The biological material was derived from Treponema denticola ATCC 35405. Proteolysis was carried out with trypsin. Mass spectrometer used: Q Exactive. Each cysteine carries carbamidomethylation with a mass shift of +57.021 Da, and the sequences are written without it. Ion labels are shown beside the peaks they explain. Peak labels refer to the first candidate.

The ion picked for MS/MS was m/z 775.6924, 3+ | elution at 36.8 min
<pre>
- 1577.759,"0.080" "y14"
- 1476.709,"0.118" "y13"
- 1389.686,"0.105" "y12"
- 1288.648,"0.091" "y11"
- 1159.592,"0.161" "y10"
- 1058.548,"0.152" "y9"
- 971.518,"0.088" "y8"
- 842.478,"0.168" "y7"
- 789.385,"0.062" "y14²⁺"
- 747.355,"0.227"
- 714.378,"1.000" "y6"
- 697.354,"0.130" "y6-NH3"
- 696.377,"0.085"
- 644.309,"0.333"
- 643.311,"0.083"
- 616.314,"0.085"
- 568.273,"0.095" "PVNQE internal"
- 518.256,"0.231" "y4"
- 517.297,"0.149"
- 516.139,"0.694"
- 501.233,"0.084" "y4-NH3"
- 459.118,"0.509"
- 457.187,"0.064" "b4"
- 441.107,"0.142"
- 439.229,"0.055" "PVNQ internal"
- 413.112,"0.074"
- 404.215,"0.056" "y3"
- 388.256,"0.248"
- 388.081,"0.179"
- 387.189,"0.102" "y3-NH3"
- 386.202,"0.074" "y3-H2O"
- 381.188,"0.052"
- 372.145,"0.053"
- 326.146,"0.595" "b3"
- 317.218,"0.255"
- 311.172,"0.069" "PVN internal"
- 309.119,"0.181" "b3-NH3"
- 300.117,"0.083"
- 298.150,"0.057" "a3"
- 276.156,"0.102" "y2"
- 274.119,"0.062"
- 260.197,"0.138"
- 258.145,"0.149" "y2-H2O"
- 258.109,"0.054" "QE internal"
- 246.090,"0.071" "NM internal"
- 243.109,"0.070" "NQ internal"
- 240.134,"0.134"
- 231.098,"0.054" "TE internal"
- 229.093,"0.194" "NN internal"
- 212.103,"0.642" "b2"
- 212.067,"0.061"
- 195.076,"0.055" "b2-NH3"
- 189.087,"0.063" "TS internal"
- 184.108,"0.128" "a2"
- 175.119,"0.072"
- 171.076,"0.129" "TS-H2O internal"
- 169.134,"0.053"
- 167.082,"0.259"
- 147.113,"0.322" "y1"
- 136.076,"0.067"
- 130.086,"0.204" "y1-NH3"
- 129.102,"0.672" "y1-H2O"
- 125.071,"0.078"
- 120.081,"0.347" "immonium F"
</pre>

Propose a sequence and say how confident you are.
PNNMGSFTSTETSEKPVNQEK 0.99

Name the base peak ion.
Assignment for m/z 714.378: y6, i.e. the last 6 residues (PVNQEK), charge 1+.

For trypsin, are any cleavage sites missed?
No missed cleavages.

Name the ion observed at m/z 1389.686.
The ion at m/z 1389.686 is y12, corresponding to the last 12 residues (TETSEKPVNQEK), charge 1+.